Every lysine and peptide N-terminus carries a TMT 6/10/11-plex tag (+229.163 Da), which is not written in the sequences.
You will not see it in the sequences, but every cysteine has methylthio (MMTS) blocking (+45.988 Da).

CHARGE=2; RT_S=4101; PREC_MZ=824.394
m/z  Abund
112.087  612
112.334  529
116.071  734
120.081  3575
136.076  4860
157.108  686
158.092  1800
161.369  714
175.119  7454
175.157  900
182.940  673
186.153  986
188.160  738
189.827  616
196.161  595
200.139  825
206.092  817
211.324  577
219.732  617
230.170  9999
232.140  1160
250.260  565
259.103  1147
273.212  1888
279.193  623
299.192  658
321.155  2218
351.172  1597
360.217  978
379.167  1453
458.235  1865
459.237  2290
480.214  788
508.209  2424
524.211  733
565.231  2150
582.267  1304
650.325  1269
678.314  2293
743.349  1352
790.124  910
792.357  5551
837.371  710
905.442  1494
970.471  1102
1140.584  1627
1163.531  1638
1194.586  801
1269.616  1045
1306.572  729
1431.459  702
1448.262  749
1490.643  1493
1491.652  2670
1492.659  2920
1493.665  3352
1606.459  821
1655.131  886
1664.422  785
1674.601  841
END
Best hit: CEGINISGNFYR - 0.99
PTMs: only the fixed ones
Formula: C68[13C]4H111N18[15N]O21S2
Explained intensity: 59%
Bond coverage: 8 of 11
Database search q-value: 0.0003
Protein match: Large ribosomal subunit protein uL13 (RPL13A, G1TVS8)
Position in protein: 38-49
Taxon: Oryctolagus cuniculus
Neutral mass: 1646.773 Da
Stretches of unproven order: S7-N9, F10-Y11
What each peak is:
230.17: cleaved tag
175.12: y1
792.36: b5
136.08: immonium Y
120.08: immonium F
508.21: b2
678.31: b4
321.16: y2-NH3
565.23: b3
158.09: y1-NH3
1163.53: b9
1140.58: y10
351.17: a1
905.44: b6
379.17: b1
743.35: y6
582.27: y4-NH3
259.10: int(SGN)
970.47: y8
1269.62: y11
480.21: a2
157.11: y1-H2O
112.09: immonium R-NH3

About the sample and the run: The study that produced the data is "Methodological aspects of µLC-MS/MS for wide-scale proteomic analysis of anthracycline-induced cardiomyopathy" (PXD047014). Biological source: Oryctolagus cuniculus. Experimental condition: strain: New Zealand White; material: left ventricular myocardium; tmt channels: daunorubicin-treated and saline control, 3 animals each. Enzymatic digestion was performed using trypsin. MS2 spectra: HCD, acquired on Q Exactive.